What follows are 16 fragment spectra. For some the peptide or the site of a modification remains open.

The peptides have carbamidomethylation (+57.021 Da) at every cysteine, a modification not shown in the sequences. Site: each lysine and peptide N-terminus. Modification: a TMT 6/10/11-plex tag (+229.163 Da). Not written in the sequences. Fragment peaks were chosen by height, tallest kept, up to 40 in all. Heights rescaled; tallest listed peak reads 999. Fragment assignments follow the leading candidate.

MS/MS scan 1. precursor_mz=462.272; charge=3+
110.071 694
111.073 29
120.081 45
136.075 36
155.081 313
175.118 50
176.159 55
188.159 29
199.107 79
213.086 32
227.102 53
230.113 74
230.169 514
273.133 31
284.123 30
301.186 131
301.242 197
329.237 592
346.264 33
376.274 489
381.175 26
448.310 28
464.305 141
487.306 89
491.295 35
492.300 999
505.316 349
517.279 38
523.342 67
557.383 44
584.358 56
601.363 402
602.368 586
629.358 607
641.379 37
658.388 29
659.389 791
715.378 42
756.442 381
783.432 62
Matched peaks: 110.07 imm(H); 111.07 imm(H) M+1; 136.08 imm(Y); 155.08 PG internal; 199.11 PE-CO internal; 227.10 PE internal; 230.17 whole tag; 284.12 GPE internal; 301.24 a1; 329.24 b1; 376.27 y1; 381.18 PGPE internal; 464.31 a2; 487.31 y2-H2O; 492.30 b2; 505.32 y2; 584.36 y3-H2O; 601.36 a3; 602.37 y3; 629.36 b3; 641.38 y4-H2O; 659.39 y4; 756.44 y5; 783.43 b5
Candidate: VYHPGPEK, probability 98%
Mods: only the fixed ones | Chemical formula: C59[13C]8H103N13[15N]2O16 | Calculated monoisotopic mass: 1383.7916 Da | Protein's organism: Nematostella vectensis

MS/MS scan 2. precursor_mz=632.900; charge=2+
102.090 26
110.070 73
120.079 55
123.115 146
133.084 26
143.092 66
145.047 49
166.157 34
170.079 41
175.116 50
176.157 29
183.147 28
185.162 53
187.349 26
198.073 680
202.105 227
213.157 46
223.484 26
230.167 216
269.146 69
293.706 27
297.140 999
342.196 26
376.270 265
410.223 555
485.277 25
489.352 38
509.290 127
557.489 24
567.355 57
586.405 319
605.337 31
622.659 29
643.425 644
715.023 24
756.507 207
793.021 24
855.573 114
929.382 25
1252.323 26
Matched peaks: none
Candidate: no peptide assigned

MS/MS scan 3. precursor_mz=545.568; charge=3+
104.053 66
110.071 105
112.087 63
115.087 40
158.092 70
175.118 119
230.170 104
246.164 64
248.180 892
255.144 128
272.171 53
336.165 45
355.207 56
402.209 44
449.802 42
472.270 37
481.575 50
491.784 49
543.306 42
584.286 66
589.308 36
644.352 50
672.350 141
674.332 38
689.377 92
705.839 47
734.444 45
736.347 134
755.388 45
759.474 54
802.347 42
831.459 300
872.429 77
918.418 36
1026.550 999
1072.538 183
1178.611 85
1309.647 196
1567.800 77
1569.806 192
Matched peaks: none
Candidate: no confident match

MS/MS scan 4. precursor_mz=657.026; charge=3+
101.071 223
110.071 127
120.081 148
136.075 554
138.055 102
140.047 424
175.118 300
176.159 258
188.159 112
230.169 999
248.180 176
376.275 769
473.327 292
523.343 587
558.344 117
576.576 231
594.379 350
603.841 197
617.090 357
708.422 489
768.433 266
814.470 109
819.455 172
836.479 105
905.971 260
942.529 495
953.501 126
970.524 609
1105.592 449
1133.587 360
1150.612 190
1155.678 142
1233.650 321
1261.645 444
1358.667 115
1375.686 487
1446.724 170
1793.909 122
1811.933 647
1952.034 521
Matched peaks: 101.07 imm(Q); 120.08 imm(F); 136.08 imm(Y); 230.17 whole tag; 376.28 y1; 523.34 y2; 594.38 y3; 708.42 y4; 819.46 y5-NH3; 836.48 y5; 942.53 a8; 953.50 b8-NH3; 970.52 b8; 1105.59 a9; 1133.59 b9; 1233.65 a10; 1261.65 b10; 1358.67 b11-NH3; 1375.69 b11; 1446.72 b12
Candidate: SRPGGGTQYQNAFK, probability 90%
Mods: only the fixed ones | Chemical formula: C81[13C]8H139N23[15N]2O25 | Calculated monoisotopic mass: 1968.0583 Da | Protein's organism: Nematostella vectensis

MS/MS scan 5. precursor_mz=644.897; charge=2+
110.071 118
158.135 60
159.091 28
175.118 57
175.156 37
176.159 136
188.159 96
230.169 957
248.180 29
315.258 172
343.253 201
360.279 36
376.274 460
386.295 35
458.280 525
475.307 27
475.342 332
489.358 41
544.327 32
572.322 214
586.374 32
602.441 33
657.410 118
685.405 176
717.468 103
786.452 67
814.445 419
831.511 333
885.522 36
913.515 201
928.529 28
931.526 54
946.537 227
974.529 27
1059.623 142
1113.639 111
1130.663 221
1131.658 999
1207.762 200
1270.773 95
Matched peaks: 230.17 whole tag; 315.26 a1; 343.25 b1; 376.27 y1; 458.28 b2; 475.34 y2; 544.33 a3; 572.32 b3; 586.37 y3-H2O; 657.41 a4; 685.41 b4; 717.47 y4; 786.45 a5; 814.45 b5; 831.51 y5; 885.52 a6; 913.52 b6; 928.53 y6-H2O; 946.54 y6
Candidate: LDNLEVK, probability 90%
Mods: only the fixed ones | Chemical formula: C52[13C]8H103N11[15N]2O17 | Calculated monoisotopic mass: 1287.7804 Da

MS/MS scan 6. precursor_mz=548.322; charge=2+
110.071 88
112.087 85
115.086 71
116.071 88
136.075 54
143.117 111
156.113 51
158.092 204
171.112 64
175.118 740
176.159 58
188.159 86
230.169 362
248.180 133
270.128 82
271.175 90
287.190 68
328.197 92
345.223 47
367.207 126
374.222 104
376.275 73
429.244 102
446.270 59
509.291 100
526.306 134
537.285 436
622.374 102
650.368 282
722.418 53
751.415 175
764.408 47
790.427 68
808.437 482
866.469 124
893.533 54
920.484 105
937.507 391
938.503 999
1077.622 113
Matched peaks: 112.09 imm(R-NH3); 136.08 imm(Y); 143.12 GI-CO internal; 158.09 y1-NH3; 171.11 GI internal; 175.12 y1; 230.17 whole tag; 271.18 y2-NH3; 287.19 b1; 328.20 y3-NH3; 345.22 y3; 374.22 b2; 429.24 y4-NH3; 446.27 y4; 509.29 a3; 537.29 b3; 622.37 a4; 650.37 b4; 722.42 y6; 751.42 b5; 790.43 b6-H2O; 808.44 b6
Candidate: GSYITGIR, probability 98%
Mods: only the fixed ones | Chemical formula: C46[13C]4H83N12[15N]O14 | Calculated monoisotopic mass: 1094.6287 Da | Protein's organism: Nematostella vectensis

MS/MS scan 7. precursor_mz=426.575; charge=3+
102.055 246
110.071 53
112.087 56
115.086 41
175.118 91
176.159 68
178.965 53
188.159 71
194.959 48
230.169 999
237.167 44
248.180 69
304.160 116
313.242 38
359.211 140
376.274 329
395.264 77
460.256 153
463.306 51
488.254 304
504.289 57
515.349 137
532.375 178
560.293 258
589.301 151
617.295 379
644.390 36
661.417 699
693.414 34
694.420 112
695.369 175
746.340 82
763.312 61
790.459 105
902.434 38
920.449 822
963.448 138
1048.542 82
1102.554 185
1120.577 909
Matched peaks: 102.06 imm(E); 230.17 whole tag; 359.21 b1; 376.27 y1; 460.26 y6++; 488.25 b2; 515.35 y3-NH3; 532.38 y3; 589.30 a3; 617.30 b3; 644.39 y4-NH3; 661.42 y4; 746.34 b4; 790.46 y5; 902.43 b6
Candidate: EEEEGVK, probability 35%

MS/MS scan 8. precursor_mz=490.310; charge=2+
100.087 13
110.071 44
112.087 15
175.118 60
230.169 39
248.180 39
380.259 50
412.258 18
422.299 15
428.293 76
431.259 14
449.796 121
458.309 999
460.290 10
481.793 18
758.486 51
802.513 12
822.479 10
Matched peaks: none
Candidate: unidentified

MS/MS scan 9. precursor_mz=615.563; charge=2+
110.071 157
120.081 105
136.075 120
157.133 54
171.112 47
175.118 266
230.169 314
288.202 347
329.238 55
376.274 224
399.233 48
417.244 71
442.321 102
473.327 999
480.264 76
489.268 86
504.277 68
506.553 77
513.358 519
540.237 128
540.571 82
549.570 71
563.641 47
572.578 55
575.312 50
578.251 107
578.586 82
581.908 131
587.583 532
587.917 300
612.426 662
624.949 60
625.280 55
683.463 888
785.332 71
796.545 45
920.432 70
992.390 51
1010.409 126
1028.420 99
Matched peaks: none
Candidate: no confident match

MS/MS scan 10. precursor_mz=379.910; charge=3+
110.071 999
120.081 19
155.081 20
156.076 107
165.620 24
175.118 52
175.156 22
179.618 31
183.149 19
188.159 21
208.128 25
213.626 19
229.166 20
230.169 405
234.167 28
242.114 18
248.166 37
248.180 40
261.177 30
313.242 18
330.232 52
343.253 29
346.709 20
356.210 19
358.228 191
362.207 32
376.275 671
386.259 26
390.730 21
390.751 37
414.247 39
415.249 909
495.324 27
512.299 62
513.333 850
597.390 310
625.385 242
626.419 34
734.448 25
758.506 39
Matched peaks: none
Candidate: unassigned

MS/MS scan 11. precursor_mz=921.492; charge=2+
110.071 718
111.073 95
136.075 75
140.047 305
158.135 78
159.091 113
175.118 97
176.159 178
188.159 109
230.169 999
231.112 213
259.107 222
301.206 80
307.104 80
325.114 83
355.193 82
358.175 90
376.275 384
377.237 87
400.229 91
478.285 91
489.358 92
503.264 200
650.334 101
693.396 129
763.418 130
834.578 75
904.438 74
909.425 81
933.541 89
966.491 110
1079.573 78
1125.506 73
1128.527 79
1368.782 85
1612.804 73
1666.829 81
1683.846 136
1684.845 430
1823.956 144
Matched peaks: 230.17 whole tag; 376.28 y1; 377.24 b1; 478.29 b2; 489.36 y2; 909.43 b6; 933.54 y6; 1125.51 b8
Candidate: FTMGQDSEVELK, probability 85%
Mods: only the fixed ones | Chemical formula: C75[13C]8H134N16[15N]2O26S | Calculated monoisotopic mass: 1840.9646 Da | Protein's organism: Nematostella vectensis

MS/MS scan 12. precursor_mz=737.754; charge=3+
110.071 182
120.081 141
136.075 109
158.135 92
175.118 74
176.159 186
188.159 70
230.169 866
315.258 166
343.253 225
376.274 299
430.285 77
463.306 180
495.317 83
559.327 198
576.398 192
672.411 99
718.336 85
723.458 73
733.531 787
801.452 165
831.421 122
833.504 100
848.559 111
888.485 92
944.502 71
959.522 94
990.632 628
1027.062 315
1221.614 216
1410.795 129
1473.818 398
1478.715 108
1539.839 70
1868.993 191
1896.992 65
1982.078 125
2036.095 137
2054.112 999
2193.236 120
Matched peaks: 120.08 imm(F); 230.17 whole tag; 315.26 a1; 343.25 b1; 376.27 y1; 430.29 b2; 559.33 b3; 672.41 b4; 801.45 b5; 848.56 y3; 1410.80 y9; 1539.84 y10; 1868.99 y13
Candidate: ISELEAGFESAKDK, probability 85%; ISELEAGFESADKK, probability 10%
The peaks leave doubt about the order of one residue pair.
Mods: only the fixed ones | Chemical formula: C90[13C]12H166N19[15N]3O31 | Calculated monoisotopic mass: 2210.2403 Da | Protein's organism: Nematostella vectensis

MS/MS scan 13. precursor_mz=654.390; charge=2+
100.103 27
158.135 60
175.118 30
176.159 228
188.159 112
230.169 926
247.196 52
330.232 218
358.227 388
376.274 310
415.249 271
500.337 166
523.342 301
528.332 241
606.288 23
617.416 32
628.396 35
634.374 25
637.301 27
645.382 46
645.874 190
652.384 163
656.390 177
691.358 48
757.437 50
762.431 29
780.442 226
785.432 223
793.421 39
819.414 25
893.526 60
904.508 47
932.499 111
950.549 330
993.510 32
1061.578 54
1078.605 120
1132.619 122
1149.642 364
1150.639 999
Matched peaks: 230.17 whole tag; 330.23 a1; 358.23 b1; 376.27 y1; 415.25 b2; 500.34 a3; 523.34 y2; 528.33 b3; 628.40 a4; 634.37 y3-H2O; 645.38 precursor-H2O++; 645.87 precursor-NH3++; 652.38 y3; 656.39 b4; 757.44 a5; 762.43 y4-H2O; 780.44 y4; 785.43 b5; 893.53 y5; 904.51 a6; 932.50 b6; 950.55 y6
Candidate: QGIQEFK, probability 95%
Mods: only the fixed ones | Chemical formula: C54[13C]8H100N12[15N]2O16 | Calculated monoisotopic mass: 1306.7651 Da | Protein's organism: Nematostella vectensis

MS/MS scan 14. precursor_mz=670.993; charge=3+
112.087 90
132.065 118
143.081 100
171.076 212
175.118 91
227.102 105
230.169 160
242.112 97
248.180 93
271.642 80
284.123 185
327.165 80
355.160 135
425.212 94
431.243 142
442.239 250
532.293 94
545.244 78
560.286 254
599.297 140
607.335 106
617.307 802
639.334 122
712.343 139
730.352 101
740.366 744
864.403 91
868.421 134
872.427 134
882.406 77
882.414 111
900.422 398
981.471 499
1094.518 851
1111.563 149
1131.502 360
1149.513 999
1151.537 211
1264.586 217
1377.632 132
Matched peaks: none
Candidate: none found

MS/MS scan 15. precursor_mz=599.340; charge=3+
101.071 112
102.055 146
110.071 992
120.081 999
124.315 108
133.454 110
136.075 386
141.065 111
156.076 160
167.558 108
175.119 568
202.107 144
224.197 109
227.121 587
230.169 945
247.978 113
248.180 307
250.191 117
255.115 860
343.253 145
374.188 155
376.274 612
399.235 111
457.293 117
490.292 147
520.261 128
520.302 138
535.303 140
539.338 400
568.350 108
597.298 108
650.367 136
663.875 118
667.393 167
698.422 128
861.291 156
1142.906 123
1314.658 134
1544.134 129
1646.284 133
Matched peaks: none
Candidate: no confident match

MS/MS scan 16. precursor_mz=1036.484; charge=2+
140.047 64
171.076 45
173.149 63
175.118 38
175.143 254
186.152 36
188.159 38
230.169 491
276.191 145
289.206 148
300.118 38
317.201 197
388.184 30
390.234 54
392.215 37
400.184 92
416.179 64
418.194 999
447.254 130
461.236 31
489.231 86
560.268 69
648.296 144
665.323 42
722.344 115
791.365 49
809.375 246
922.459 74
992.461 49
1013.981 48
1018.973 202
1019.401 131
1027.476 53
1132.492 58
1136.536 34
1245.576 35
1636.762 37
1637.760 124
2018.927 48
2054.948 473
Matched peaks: none
Candidate: none found

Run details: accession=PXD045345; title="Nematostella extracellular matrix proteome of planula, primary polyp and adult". The sample analysed here came from Nematostella vectensis. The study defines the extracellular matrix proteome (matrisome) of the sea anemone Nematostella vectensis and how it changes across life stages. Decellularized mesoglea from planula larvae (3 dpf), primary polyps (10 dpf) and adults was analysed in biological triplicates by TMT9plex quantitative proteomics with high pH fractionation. Digested with trypsin. For these measurements the instrument was Q Exactive.